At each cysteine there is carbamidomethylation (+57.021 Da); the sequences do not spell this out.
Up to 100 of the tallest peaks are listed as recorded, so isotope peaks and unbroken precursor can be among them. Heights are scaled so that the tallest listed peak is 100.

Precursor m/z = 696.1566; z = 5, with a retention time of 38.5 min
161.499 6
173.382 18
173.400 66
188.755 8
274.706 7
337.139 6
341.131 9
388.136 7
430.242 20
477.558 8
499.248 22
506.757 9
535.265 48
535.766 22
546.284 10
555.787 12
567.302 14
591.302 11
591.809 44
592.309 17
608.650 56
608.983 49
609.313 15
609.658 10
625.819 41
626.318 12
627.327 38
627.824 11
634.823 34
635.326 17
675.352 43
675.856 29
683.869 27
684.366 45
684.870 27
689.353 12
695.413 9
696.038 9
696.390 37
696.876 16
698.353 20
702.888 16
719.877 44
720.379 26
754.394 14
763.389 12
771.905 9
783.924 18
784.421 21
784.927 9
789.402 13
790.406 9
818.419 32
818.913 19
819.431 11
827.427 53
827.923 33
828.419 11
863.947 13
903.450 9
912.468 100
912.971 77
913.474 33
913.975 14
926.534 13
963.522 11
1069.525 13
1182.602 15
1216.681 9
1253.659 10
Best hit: FRDLEHQAIASVASQPCTVLALGGGSLMHPGTR (99%)
Molecular formula: C149H242N46O46S2 | Calculated monoisotopic mass: 3475.7453 Da | Cleavages seen: 18 of 32 | Protein: Shikimate kinase (aroK3, A0A0D8FRL9) | Residues: 72-104
Ion assignments:
430.242  y4
499.248  b8(2+)
506.757  y10(2+)
535.265  y11(2+)
535.766  y11(2+) iso1
555.787  b9(2+)
567.302  y5
591.302  b10(2+)
591.809  y12(2+)
592.309  y12(2+) iso1
608.650  y18(3+)
608.983  y18(3+) iso1
609.313  y18(3+) iso2
625.819  b11-18(2+)
626.318  b11-18(2+) iso1
627.327  y13(2+)
627.824  y13(2+) iso1
634.823  b11(2+)
635.326  b11(2+) iso1
675.352  b12-18(2+)
675.856  b12-18(2+) iso1
683.869  y14(2+)
684.366  b12(2+)
684.870  b12(2+) iso1
698.353  y6
719.877  b13(2+)
720.379  b13(2+) iso1
754.394  b14-18(2+)
763.389  b14(2+)
783.924  y16(2+)
784.421  y16(2+) iso1
784.927  y16(2+) iso2
818.419  b15-18(2+)
818.913  b15-18(2+) iso1
827.427  b15(2+)
827.923  b15(2+) iso1
828.419  b15(2+) iso2
863.947  y17(2+)
903.450  y18-18(2+)
912.468  y18(2+)
912.971  y18(2+) iso1
913.474  y18(2+) iso2
913.975  y18(2+) iso3
1069.525  y11
1182.602  y12
1253.659  y13

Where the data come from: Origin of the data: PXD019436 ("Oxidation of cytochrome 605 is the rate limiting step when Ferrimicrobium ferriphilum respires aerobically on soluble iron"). Derived from Ferrimicrobium acidiphilum DSM 19497. Conditions of this sample: run type: fraction series; strain: DSM 19497; material: cells; fraction: basic reverse phase fraction 04. Protease: trypsin. The measurements used Orbitrap Fusion as the mass spectrometer and HCD for fragmentation.